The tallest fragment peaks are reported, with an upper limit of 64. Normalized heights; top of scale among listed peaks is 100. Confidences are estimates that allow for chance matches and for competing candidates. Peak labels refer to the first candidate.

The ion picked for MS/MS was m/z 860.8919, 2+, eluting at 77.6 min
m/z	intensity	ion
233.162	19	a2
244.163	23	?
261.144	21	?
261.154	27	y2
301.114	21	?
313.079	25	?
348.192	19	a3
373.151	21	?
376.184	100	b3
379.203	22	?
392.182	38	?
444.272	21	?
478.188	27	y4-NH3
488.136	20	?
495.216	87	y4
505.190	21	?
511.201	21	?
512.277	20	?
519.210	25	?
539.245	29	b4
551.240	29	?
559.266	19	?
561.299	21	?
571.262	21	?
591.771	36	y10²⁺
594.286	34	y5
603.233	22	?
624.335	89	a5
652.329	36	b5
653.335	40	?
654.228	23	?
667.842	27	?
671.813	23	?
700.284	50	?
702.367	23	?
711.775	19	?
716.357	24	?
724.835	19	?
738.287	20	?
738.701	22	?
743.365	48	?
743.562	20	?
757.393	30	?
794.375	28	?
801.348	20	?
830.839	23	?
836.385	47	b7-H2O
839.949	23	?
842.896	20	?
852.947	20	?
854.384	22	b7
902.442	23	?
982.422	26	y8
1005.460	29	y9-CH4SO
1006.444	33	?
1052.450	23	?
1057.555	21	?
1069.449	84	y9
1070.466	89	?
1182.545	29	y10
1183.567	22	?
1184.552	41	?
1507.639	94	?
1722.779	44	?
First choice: FLDYLSDLC[Carbamidomethyl]VSM[Oxidation]NK - 99%
Chemical formula: C75H117N17O25S2
Monoisotopic mass: 1719.7848 Da
Mass error: -9.0 ppm
Intensity explained: 36%
Measured neutral mass: 1719.769 Da
Order taken from the database: F1-D3, L8-C9, S11-M12, N13-K14

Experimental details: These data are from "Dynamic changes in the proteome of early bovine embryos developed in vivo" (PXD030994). The sample was sourced from Bos taurus. The peptides result from digestion with trypsin. The experiment used timsTOF Pro as its mass spectrometer.